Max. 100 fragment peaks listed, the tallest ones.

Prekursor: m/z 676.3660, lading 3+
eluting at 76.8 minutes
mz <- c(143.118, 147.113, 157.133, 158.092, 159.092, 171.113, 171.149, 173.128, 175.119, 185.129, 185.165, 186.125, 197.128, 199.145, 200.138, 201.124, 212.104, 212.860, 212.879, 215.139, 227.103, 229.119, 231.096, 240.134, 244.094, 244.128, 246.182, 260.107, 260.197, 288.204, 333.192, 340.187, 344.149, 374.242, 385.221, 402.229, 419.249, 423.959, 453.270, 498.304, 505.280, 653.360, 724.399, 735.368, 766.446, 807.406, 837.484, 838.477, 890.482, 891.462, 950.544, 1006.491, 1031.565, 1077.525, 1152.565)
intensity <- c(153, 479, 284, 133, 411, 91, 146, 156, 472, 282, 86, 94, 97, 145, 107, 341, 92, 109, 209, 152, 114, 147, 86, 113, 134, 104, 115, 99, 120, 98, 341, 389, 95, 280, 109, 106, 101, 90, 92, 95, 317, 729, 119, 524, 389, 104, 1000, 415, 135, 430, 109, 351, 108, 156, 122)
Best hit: unassigned
Observed mass: 2026.076 Da

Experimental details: organism=Hyphomicrobium sp. MC8b. Sample conditions: strain: MC8b; material: cells; medium: mineral minimal medium; time: exponential phase; genome: PRJEB40967. Digest: trypsin. What were the spectra measured on? Q Exactive HF.